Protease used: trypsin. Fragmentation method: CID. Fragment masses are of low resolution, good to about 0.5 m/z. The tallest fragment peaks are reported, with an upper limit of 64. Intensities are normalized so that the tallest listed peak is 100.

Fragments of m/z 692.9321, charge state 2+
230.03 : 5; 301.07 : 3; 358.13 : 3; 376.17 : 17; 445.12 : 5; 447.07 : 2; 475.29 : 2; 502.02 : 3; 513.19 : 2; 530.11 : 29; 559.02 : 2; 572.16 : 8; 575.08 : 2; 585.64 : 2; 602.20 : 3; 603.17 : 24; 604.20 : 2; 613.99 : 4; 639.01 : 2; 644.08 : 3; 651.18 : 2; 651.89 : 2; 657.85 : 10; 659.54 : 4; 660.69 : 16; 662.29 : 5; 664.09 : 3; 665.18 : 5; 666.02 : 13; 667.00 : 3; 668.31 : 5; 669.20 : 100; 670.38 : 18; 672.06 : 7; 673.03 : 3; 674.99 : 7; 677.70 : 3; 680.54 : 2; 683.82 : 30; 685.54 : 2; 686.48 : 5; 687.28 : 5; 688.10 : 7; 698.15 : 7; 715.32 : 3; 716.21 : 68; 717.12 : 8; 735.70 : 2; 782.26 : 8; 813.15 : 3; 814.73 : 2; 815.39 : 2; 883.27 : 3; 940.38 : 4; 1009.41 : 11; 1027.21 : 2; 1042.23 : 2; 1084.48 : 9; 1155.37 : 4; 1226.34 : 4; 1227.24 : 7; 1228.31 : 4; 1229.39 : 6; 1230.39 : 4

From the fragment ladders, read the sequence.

The 2+ precursor ion, m/z 692.9321, has neutral mass 1383.850 Da.

y ladder, read from the C-terminal end, beginning with water plus a proton (19.018):
y1 376.17: +357.15 = K(+229.16)
y2 475.29: +99.12 = V
y3 572.16: +96.87 = P
y4 669.20: +97.04 = P
y5 782.26: +113.06 = L/I
y7 940.38: +158.12 = a gap (could be A + S, or G + T, in either order)
y9 1084.48: +144.10 = a gap (could be G + S, in either order)
From the last y ion to the whole peptide (MH+): 300.38 = A with the terminal +229.16

b series (read from the N-terminus; start 1.007, a proton):
b1 301.07: +300.06 = A with the terminal +229.16
b3 445.12: +144.05 = a gap (could be G + S, in either order)
b4 502.02: +56.90 = G
b5 603.17: +101.15 = T
b6 716.21: +113.04 = L/I
b? 1009.41: +293.20 = a gap (could be H + R, in either order)
Step from the final b ion to the whole peptide (MH+ - H2O): 357.44 = K(+229.16)

That gives (tmt)-A[144.05]GTLPPVK(tmt); these steps do not settle the rest. Read L as L or I.

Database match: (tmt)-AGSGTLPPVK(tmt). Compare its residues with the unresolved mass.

The gap of 144.05 is GS, calculated 144.053.
Peptide mass: 1383.849 Da (calculated).

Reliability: 0.99
Labelled peaks: b1 301.07; y1 376.17; b3 445.12; y2 475.29; b4 502.02; y3 572.16; b5 603.17; b5+i 604.20; y4-H2O 651.18; y4 669.20; y4+i 670.38; parent-H2O^2 683.82; b6-H2O 698.15; b6 716.21; b6+i 717.12; y5 782.26; y7 940.38; b9 1009.41; y9 1084.48